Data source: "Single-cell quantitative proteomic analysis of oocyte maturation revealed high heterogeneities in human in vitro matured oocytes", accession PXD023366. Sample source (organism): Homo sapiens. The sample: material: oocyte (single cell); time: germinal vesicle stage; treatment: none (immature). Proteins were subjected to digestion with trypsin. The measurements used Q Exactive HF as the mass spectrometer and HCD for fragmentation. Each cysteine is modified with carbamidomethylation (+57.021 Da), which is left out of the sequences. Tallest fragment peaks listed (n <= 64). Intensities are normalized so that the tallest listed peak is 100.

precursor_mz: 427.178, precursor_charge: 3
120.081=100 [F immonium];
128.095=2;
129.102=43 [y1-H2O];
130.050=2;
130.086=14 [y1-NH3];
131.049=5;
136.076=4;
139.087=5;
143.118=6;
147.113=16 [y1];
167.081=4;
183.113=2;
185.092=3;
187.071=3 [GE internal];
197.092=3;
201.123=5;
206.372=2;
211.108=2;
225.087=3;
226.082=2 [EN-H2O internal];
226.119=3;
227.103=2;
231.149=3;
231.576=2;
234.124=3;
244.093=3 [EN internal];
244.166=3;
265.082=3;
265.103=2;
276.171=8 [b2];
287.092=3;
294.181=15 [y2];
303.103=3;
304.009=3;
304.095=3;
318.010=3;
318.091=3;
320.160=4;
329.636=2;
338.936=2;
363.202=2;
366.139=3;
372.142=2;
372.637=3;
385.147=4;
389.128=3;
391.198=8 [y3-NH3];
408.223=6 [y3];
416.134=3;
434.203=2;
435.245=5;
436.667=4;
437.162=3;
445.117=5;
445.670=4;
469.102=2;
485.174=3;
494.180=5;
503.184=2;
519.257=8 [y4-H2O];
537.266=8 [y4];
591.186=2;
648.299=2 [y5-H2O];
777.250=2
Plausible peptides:
1. FKDLGEENFK with an iron(III) ion in place of three protons (+52.911 Da) (unlocalised), 90%
Protein match: Albumin (ALB, P02768)
Protein's organism: Homo sapiens